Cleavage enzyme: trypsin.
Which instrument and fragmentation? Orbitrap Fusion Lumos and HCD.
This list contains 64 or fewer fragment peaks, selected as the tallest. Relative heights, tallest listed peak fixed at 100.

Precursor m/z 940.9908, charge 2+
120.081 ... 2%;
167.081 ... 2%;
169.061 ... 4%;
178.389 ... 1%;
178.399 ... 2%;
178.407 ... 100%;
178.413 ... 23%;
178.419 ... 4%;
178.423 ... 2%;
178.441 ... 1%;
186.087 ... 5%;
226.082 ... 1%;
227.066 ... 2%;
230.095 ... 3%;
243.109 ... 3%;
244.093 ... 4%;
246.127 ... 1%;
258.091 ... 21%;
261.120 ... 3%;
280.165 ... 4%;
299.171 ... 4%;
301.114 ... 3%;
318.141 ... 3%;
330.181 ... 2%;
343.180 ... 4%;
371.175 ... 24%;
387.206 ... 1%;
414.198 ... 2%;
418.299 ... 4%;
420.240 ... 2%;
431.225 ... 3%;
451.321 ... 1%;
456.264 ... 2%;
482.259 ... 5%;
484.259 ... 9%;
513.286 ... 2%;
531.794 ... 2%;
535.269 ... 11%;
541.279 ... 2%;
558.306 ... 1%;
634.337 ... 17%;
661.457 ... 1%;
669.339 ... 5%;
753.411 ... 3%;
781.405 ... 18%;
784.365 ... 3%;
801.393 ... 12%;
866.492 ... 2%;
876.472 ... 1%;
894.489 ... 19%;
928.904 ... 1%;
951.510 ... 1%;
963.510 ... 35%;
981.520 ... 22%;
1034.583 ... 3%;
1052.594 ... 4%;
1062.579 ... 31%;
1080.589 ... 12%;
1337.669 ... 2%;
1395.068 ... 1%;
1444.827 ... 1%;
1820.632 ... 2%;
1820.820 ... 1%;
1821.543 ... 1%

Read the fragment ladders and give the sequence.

For the precursor at m/z 940.9908 in charge state 2+, the neutral mass is 1879.967 Da.

y ions in order from the C-terminus, measured from water plus a proton (19.018):
y2 261.120: +242.102 = a mass that would fit N + Q
y3 318.141: +57.021 = G
y4 431.225: +113.084 = L/I
y(n) 801.393: +370.168 = an open gap
From the last y ion to the intact peptide (MH+): 1079.58 = an open gap

In the b series, reading runs from the N-terminus and begins at a proton (1.007):
b1 420.240: +419.233 = D with the terminal +304.21
b2 535.269: +115.029 = D
b3 634.337: +99.068 = V
b4 781.405: +147.068 = F
b5 894.489: +113.084 = L/I
b6 981.520: +87.031 = S
b7 1080.589: +99.069 = V
b9 1337.669: +257.080 = a mass that would fit C(+57.02) + P

Between the cleavages of b 1337.669 and y 431.225, by the precursor mass: 113.09 = L/I

Together the steps give [TMTpro]-DDVFLSV[gap 257.080]LLG[gap 242.102], with each open stretch written as its mass. I and L are not distinguished.

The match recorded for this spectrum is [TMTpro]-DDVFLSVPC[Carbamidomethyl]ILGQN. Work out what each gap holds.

The gap of 257.080 is PC[Carbamidomethyl], calculated 257.083.
The gap of 242.102 is QN, calculated 242.102.
Total: 1879.967 Da calculated, 1879.967 Da from the precursor.

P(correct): 99%
Matched peaks: b6-H2O at 963.510, b7-H2O at 1062.579, int. PC[Carbamidomethyl]I at 371.175, b6 at 981.520, int. PC[Carbamidomethyl] at 258.091, b5 at 894.489, b4 at 781.405, b3 at 634.337, y7 at 801.393, b7 at 1080.589, b2 at 535.269, int. PC[Carbamidomethyl]IL at 484.259, int. GQ at 186.087, int. PC[Carbamidomethyl]ILGQ at 669.339, int. LGQ at 299.171, a7 at 1052.594, y2-NH3 at 244.093, y2-H2O at 243.109, int. PC[Carbamidomethyl]-CO at 230.095, y3-NH3 at 301.114, a4 at 753.411, y4 at 431.225, y7-NH3 at 784.365, y3 at 318.141, y2 at 261.120, a5 at 866.492, immonium F at 120.081, int. PC[Carbamidomethyl]ILG at 541.279, y4-NH3 at 414.198, b1 at 420.240, b9 at 1337.669, b5-H2O at 876.472, int. C[Carbamidomethyl]IL at 387.206